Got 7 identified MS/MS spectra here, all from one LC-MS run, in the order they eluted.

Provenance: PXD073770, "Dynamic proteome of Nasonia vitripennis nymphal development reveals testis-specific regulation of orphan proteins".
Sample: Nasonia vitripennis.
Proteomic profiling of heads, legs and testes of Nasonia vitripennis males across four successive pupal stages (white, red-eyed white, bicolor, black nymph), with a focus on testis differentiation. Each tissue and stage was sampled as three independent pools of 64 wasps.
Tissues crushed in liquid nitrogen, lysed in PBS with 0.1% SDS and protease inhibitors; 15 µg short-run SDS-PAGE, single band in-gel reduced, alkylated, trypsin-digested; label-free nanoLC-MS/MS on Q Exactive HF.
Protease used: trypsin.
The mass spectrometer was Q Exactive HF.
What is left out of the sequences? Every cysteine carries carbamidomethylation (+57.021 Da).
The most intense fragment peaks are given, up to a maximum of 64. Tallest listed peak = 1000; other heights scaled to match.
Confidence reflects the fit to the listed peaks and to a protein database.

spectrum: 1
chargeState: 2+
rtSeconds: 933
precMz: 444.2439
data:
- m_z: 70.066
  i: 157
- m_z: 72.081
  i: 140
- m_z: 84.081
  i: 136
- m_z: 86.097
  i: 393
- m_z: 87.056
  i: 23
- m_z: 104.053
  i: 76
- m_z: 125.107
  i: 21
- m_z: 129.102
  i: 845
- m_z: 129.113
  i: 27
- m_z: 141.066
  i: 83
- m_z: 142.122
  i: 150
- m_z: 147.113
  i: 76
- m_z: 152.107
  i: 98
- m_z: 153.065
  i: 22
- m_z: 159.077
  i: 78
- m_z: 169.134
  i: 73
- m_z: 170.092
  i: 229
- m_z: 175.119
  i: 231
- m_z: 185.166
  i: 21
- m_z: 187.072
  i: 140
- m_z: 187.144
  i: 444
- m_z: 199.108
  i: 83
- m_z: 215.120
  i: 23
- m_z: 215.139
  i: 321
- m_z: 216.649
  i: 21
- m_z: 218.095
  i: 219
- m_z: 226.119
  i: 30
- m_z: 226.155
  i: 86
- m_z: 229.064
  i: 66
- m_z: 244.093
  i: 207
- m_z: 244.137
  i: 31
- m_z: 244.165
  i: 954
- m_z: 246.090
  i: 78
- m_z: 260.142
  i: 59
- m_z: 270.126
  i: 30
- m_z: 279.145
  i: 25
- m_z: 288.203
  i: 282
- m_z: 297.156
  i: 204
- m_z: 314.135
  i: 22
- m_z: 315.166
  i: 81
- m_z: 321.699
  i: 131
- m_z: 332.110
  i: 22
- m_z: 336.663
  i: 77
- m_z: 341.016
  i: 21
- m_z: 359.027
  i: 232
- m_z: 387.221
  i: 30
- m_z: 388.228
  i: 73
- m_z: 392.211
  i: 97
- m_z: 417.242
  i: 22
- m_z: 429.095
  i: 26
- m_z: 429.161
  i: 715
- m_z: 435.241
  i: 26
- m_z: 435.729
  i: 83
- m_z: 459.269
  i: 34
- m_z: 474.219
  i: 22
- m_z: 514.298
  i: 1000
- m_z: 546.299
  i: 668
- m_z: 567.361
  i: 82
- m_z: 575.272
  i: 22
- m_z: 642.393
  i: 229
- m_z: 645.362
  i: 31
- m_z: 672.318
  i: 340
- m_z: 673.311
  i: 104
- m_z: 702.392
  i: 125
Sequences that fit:
- NMKPEIR: very high
Elemental formula: C37H66N12O11S; Mass error: +4.2 ppm; Protein: Large ribosomal subunit protein eL24 (100118205, A0A7M7IWY5); Position in protein: 95-101; Observed mass: 886.473 Da
Fragment matches:
175.12 y1
288.20 y2
417.24 y3
514.30 y4
642.39 y5
321.70 y5++
387.22 y6++
246.09 b2
229.06 b2-NH3
87.06 a1
218.10 a2
435.73 parent-NH3++
70.07 immonium P
84.08 immonium K-NH3
86.10 immonium L/I
104.05 immonium M
129.11 immonium R
Likely also present: ADGVSAVNR (2+), giving b2 187.07, b3 244.09, y3 388.23, y4 459.27, y5 546.30, y6 645.36, y7 702.39

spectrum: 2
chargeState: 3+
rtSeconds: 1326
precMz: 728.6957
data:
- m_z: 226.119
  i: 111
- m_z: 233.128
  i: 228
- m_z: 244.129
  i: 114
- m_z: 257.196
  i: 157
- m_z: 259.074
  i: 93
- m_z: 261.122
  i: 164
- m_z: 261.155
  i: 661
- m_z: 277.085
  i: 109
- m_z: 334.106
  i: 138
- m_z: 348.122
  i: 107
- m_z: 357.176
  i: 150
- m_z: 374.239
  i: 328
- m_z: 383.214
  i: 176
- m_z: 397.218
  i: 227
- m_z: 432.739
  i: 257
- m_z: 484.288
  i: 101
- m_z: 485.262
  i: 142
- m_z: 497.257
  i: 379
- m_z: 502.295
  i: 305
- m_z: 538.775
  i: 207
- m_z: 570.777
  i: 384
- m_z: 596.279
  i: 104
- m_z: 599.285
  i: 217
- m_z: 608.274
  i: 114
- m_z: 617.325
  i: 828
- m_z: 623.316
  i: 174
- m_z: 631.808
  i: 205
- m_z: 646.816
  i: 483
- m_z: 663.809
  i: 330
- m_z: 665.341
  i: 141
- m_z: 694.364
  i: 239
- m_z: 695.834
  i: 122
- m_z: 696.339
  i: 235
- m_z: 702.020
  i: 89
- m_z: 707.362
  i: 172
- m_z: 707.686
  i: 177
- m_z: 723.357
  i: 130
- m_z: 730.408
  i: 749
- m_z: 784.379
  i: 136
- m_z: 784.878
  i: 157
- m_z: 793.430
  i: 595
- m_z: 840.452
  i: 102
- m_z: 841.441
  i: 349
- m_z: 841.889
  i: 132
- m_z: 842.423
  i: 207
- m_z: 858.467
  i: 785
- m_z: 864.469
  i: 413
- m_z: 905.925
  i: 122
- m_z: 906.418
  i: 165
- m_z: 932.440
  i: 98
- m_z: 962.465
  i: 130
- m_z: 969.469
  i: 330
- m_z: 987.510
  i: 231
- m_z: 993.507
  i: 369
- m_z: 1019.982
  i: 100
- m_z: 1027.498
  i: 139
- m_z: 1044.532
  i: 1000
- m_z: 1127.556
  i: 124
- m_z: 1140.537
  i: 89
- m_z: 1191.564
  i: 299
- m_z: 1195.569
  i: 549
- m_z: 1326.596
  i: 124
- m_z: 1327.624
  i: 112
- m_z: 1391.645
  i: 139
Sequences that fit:
- KKHNDAVAEM[Oxidation]GEQIDQLNK: very high
Elemental formula: C90H150N28O33S; Mass error: +0.5 ppm; Observed mass: 2183.065 Da
Fragment matches:
261.16 y2
374.24 y3
502.30 y4
617.33 y5
730.41 y6
858.47 y7
987.51 y8
1044.53 y9
1191.56 y10
596.28 y10++
1391.65 y12
257.20 b2
623.32 b5
694.36 b6
793.43 b7
397.22 b7++
864.47 b8
432.74 b8++
993.51 b9
497.26 b9++
1140.54 b10
570.78 b10++
599.29 b11++
1326.60 b12
663.81 b12++
784.38 b14++
841.89 b15++
905.93 b16++
962.47 b17++
244.13 y2-NH3
484.29 y4-H2O
840.45 y7-H2O
841.44 y7-NH3
1027.50 y9-NH3
1019.98 y18-NH3++
707.36 parent-CH4SO+++
259.07 int. EM[Oxidation]-H2O
277.09 int. EM[Oxidation]
334.11 int. EM[Oxidation]G
348.12 int. AEM[Oxidation]
357.18 int. QID
784.88 b14++ 13C

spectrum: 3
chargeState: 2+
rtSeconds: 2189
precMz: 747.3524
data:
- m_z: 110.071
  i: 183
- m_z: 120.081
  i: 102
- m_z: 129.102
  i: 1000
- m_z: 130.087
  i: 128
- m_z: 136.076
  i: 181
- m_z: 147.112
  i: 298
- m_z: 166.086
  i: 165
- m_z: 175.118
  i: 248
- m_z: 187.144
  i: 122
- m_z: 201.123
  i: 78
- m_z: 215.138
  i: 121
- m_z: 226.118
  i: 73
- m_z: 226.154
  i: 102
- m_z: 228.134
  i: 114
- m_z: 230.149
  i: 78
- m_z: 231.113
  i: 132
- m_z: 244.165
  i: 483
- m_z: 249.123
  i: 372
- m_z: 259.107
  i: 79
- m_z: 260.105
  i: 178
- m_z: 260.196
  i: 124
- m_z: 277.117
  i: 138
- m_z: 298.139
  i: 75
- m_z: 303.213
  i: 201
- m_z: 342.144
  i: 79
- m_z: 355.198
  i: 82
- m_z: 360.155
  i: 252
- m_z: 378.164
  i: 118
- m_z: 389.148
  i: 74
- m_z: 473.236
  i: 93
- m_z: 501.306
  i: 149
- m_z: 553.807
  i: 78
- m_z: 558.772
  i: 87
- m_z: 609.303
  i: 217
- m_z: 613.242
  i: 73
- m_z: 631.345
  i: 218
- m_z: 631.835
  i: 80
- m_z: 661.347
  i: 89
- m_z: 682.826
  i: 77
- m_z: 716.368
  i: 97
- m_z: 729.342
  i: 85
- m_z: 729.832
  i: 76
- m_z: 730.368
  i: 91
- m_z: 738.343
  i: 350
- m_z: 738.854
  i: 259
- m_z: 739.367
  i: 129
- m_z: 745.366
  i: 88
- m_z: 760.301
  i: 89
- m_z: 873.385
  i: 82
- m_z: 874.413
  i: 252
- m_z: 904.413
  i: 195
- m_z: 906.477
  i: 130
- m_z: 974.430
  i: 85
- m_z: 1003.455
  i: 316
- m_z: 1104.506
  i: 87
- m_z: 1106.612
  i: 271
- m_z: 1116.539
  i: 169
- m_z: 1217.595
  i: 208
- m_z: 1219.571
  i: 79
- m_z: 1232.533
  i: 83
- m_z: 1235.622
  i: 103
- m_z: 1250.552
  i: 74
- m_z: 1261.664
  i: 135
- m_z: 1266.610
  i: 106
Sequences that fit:
- EFTLEEEDKEPK: very high
Elemental formula: C65H100N14O26; Mass error: -2.1 ppm; Observed mass: 1492.690 Da
Fragment matches:
147.11 y1
244.17 y2
501.31 y4
745.37 y6
874.41 y7
1003.46 y8
1116.54 y9
558.77 y9++
1217.60 y10
609.30 y10++
682.83 y11++
277.12 b2
378.16 b3
1250.55 b10
129.10 y1-H2O
130.09 y1-NH3
226.15 y2-H2O
355.20 y3-H2O
259.11 b2-H2O
360.16 b3-H2O
473.24 b4-H2O
1232.53 b10-H2O
249.12 a2
738.34 parent-H2O++
187.14 int. TL-CO
215.14 int. TL
120.08 immonium F

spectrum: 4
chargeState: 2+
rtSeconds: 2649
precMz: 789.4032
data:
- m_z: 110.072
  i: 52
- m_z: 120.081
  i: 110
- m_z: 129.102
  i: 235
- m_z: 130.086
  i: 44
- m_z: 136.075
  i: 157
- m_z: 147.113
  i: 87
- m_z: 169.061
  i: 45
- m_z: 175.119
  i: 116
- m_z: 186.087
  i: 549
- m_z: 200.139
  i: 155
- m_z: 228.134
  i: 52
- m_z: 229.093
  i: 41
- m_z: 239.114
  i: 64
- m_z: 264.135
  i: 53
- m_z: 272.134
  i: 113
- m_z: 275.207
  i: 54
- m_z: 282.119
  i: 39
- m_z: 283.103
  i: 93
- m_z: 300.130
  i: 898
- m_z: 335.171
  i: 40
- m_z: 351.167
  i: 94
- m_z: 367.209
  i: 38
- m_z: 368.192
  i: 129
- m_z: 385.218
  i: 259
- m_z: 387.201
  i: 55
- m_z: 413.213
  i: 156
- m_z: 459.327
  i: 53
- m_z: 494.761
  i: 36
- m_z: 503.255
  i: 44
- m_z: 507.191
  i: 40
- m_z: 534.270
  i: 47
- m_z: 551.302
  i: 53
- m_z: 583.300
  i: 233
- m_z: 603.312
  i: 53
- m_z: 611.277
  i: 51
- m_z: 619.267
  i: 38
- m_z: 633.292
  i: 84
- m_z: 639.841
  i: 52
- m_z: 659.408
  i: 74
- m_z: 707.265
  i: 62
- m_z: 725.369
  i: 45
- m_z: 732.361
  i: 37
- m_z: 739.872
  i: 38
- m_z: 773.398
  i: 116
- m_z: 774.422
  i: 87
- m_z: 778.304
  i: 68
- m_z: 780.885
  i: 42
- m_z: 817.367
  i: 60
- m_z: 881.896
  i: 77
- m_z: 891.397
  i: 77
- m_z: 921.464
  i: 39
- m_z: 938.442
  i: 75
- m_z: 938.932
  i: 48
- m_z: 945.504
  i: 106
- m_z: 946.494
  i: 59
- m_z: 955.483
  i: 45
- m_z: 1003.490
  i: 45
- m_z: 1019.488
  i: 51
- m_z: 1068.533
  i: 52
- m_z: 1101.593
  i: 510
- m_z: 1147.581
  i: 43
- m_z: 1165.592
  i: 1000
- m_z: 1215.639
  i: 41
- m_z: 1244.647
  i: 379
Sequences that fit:
- ANNIPFM[Oxidation]DAEALKK: very high
Elemental formula: C69H112N18O22S; Mass error: -0.1 ppm; Protein: Large ribosomal subunit protein uL1 (100115429, A0A7M7GFF0); Position in protein: 79-92; Observed mass: 1576.792 Da
Fragment matches:
147.11 y1
275.21 y2
459.33 y4
659.41 y6
921.46 y8
1068.53 y9
1165.59 y10
583.30 y10++
639.84 y11++
186.09 b2
300.13 b3
413.21 b4
129.10 y1-H2O
130.09 y1-NH3
1101.59 y10-CH4SO
1147.58 y10-H2O
551.30 y10-CH4SO++
169.06 b2-NH3
282.12 b3-H2O
283.10 b3-NH3
272.13 a3
385.22 a4
780.89 parent-NH3++
200.14 int. NI-CO
228.13 int. NI
229.09 int. NN
507.19 int. PFM[Oxidation]D
707.27 int. PFM[Oxidation]DAE
120.08 immonium F

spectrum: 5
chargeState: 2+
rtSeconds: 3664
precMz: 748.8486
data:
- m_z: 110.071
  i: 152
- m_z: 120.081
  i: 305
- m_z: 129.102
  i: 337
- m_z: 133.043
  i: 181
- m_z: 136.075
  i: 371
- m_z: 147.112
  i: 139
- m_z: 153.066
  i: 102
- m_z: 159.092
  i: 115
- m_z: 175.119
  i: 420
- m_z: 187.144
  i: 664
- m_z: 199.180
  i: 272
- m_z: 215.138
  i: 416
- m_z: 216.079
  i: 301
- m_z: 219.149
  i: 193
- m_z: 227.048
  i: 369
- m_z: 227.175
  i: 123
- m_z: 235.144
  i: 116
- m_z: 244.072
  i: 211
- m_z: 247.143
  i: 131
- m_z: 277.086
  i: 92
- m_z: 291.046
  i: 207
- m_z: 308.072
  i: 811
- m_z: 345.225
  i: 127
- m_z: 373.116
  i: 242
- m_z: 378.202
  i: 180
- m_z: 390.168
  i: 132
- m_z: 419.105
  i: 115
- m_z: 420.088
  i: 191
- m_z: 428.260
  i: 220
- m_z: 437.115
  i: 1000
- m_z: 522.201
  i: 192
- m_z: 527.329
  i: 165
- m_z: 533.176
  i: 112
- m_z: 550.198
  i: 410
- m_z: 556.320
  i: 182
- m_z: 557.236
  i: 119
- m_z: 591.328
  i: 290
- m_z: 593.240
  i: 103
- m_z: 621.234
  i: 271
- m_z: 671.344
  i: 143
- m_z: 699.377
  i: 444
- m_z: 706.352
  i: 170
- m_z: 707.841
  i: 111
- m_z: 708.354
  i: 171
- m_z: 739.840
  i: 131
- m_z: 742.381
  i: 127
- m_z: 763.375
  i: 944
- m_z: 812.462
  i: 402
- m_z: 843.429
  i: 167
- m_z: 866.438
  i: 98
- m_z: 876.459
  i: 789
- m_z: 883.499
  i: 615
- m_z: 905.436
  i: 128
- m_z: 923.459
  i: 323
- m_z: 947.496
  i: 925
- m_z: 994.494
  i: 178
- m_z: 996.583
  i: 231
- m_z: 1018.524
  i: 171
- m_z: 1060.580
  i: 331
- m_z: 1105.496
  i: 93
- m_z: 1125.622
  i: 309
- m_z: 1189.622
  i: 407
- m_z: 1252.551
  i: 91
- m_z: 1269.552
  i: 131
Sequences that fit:
- CM[Oxidation]ELALGDVM[Oxidation]GIR: very high
Elemental formula: C60H105N17O21S3; Mass error: -0.4 ppm; Observed mass: 1495.683 Da
Fragment matches:
175.12 y1
345.23 y3
591.33 y5
706.35 y6
763.38 y7
876.46 y8
947.50 y9
1060.58 y10
1189.62 y11
308.07 b2
437.12 b3
550.20 b4
621.23 b5
428.26 y4-CH4SO
527.33 y5-CH4SO
699.38 y7-CH4SO
812.46 y8-CH4SO
883.50 y9-CH4SO
996.58 y10-CH4SO
1125.62 y11-CH4SO
244.07 b2-CH4SO
373.12 b3-CH4SO
419.11 b3-H2O
557.24 b5-CH4SO
133.04 a1
522.20 a4
593.24 a5
739.84 parent-H2O++
277.09 int. M[Oxidation]E
390.17 int. M[Oxidation]EL

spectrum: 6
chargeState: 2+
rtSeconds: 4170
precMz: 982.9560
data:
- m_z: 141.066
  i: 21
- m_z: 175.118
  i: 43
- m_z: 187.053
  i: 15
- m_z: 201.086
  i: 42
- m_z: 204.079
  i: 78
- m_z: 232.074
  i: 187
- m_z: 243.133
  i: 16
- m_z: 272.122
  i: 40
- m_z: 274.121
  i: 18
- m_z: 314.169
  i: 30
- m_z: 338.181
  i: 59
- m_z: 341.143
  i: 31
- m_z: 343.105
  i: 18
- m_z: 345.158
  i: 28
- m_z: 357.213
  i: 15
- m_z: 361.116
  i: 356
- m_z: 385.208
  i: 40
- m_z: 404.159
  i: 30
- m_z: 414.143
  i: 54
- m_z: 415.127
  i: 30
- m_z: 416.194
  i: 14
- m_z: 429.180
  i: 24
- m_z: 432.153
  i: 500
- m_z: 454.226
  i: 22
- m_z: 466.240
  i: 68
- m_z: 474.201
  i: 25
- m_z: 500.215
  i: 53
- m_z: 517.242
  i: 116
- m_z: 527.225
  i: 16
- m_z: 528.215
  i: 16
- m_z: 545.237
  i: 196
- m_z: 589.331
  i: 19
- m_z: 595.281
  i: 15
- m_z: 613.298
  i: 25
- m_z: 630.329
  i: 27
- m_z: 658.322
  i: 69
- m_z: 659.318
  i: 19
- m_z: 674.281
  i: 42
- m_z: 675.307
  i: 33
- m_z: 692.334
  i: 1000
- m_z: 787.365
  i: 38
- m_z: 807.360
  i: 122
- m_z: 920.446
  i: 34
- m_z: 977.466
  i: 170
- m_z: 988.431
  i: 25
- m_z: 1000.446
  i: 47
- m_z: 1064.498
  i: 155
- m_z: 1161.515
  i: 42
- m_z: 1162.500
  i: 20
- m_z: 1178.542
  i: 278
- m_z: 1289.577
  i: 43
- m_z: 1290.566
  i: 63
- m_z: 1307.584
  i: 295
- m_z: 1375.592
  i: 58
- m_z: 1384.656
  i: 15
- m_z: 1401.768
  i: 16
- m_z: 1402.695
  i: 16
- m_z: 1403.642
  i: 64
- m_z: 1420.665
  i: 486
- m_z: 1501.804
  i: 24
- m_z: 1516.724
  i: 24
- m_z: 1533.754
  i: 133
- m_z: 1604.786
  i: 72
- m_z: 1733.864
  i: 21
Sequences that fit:
- CAEAILENSGLDPEQYR: very high
Elemental formula: C82H129N23O31S; Mass error: +1.5 ppm; Observed mass: 1963.897 Da
Fragment matches:
175.12 y1
338.18 y2
466.24 y3
595.28 y4
692.33 y5
807.36 y6
920.45 y7
977.47 y8
1064.50 y9
1178.54 y10
1307.58 y11
1420.67 y12
1533.75 y13
1604.79 y14
232.07 b2
361.12 b3
432.15 b4
545.24 b5
658.32 b6
787.37 b7
988.43 b9
675.31 y5-NH3
1161.52 y10-NH3
1289.58 y11-H2O
1290.57 y11-NH3
1403.64 y12-NH3
1516.72 y13-NH3
343.11 b3-H2O
414.14 b4-H2O
527.23 b5-H2O
204.08 a2
404.16 a4
517.24 a5
630.33 a6
201.09 int. AE
243.13 int. LE
272.12 int. AEA
314.17 int. EAI
385.21 int. AEAI

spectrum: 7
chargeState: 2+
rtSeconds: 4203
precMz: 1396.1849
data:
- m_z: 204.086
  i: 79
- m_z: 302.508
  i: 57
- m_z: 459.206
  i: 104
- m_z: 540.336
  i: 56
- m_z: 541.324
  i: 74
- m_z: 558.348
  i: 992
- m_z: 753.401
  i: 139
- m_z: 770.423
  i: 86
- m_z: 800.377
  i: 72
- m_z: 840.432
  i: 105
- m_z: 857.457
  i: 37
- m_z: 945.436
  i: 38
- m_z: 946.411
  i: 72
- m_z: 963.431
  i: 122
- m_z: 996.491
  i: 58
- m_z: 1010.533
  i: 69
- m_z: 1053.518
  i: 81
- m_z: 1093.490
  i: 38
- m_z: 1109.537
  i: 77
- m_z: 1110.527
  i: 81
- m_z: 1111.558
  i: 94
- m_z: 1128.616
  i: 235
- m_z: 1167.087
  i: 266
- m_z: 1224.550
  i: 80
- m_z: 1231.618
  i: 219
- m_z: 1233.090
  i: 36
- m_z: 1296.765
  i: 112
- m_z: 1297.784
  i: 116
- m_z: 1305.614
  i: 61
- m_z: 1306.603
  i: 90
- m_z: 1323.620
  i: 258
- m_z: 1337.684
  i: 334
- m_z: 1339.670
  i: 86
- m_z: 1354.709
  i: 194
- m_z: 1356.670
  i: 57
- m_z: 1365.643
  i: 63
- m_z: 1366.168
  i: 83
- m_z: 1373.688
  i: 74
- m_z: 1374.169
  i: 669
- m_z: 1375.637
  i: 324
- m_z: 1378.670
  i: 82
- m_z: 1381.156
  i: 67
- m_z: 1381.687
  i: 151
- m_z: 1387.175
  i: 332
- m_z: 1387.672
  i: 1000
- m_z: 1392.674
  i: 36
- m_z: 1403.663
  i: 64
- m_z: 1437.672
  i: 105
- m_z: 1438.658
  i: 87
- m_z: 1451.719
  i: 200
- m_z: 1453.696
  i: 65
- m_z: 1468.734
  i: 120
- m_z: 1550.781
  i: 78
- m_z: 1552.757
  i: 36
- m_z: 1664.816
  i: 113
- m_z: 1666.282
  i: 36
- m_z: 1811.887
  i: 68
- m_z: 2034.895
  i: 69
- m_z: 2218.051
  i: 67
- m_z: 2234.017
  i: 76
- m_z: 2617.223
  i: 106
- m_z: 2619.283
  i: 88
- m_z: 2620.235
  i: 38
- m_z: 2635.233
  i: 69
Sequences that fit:
- TVEEVQNYFNVNPETGLSPDQVRR: very high
Elemental formula: C120H187N35O42; Mass error: -0.7 ppm; Protein: Calcium-transporting ATPase (100113791, A0A7M7T782); Position in protein: 8-31; Observed mass: 2790.355 Da
Fragment matches:
558.35 y4
770.42 y6
857.46 y7
1128.62 y10
1354.71 y12
1468.73 y13
996.49 y17++
1053.52 y18++
1167.09 y20++
1231.62 y21++
459.21 b4
800.38 b7
963.43 b8
1110.53 b9
1224.55 b10
1323.62 b11
1437.67 b12
2234.02 b20
2617.22 b23
540.34 y4-H2O
541.32 y4-NH3
753.40 y6-NH3
840.43 y7-NH3
1010.53 y9-NH3
1337.68 y12-NH3
1451.72 y13-NH3
1550.78 y14-NH3
1664.82 y15-NH3
1811.89 y16-NH3
945.44 b8-H2O
946.41 b8-NH3
1093.49 b9-NH3
1305.61 b11-H2O
1306.60 b11-NH3
1387.18 parent-H2O++
1387.67 parent-NH3++